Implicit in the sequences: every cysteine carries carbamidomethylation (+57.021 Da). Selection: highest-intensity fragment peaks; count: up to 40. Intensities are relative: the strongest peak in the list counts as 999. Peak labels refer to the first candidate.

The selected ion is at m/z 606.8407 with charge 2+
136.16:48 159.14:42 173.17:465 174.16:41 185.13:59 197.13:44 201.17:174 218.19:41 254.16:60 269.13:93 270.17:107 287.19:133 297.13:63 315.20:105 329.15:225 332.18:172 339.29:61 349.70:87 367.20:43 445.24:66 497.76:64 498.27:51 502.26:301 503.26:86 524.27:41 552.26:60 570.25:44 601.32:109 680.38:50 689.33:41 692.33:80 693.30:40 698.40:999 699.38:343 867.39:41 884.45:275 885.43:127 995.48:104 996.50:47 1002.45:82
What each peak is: 218.19 -> y2, 332.18 -> y4, 445.24 -> y5, 502.26 -> y6, 601.32 -> y7, 698.40 -> y8, 349.70 -> y8 2+, 884.45 -> y9, 201.17 -> b2, 329.15 -> b3, 995.48 -> b10, 315.20 -> y4-NH3, 680.38 -> y8-H2O, 867.39 -> y9-NH3, 498.27 -> b4-NH3, 173.17 -> a2, 159.14 -> W immonium, 503.26 -> y6 isotope, 699.38 -> y8 isotope, 885.43 -> y9 isotope, 996.50 -> b10 isotope
Proposed sequence: TVQWPVGIGGAK - 99%
Calculated mass: 1211.6663 Da
Bond coverage: 8 of 11
Protein: Phosphate-binding protein (Tery_3537, Q10YQ0)
Protein's organism: Trichodesmium erythraeum
Measured neutral mass: 1211.667 Da

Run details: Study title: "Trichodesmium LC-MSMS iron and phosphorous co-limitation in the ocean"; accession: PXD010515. Organism of origin: Trichodesmium erythraeum IMS101. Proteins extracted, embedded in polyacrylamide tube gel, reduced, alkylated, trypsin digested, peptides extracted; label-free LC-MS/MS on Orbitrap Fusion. The sample: strain: IMS101. Proteins were digested with trypsin. Data were collected on Orbitrap Fusion. Low-resolution MS/MS; allow 0.5 m/z on fragment masses.